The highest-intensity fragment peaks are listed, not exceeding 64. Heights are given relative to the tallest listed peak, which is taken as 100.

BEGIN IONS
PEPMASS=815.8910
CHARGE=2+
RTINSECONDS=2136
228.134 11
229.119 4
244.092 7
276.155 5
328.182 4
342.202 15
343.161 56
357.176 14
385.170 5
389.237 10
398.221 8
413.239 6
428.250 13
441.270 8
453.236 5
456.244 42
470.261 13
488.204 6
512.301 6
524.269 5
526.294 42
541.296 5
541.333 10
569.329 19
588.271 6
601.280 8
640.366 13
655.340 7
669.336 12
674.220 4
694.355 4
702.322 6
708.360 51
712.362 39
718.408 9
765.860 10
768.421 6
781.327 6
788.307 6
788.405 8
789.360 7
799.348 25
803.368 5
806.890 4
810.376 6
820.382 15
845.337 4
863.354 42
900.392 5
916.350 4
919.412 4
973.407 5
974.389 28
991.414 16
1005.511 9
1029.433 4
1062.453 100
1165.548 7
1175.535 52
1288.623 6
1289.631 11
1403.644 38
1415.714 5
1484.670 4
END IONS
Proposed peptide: VQDLLAQC(+47.98)GEHLEK (prob. 90%)
PTMs: trioxidation on C8 | Explained intensity: 71% | Observed mass: 1629.767 Da | Stretches of unproven order: V1-Q2
Labelled peaks: 1062.453 is y(9); 343.161 is b(3); 1175.535 is y(10); 863.354 is y(7); 526.294 is y(4); 456.244 is b(4); 712.362 is y(6); 1403.644 is y(12); 974.389 is y(8)-NH3; 569.329 is b(5); 991.414 is y(8); 342.202 is DLL internal; 357.176 is QDL internal; 470.261 is QDLL internal; 428.250 is a(4); 640.366 is b(6); 228.134 is b(2); 389.237 is y(3); 541.333 is a(5); 244.092 is QD internal; 655.340 is y(5); 413.239 is DLLA internal; 1288.623 is y(11); 588.271 is y(10)++; 702.322 is y(12)++; 768.421 is b(7); 973.407 is y(8)-H2O; 276.155 is y(2); 919.412 is b(8); 694.355 is y(6)-H2O; 806.890 is precursor-H2O++; 1484.670 is b(13); 229.119 is DL internal; 845.337 is y(7)-H2O

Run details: The sample under study is from Arabidopsis thaliana. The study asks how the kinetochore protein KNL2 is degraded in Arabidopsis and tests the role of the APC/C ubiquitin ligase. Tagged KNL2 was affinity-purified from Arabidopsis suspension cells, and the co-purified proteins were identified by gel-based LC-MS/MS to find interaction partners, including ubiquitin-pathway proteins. Experimental condition: extract: IgG bead affinity purification, in-gel tryptic digest. Cleaved with trypsin. Mass spectrometer used: maXis.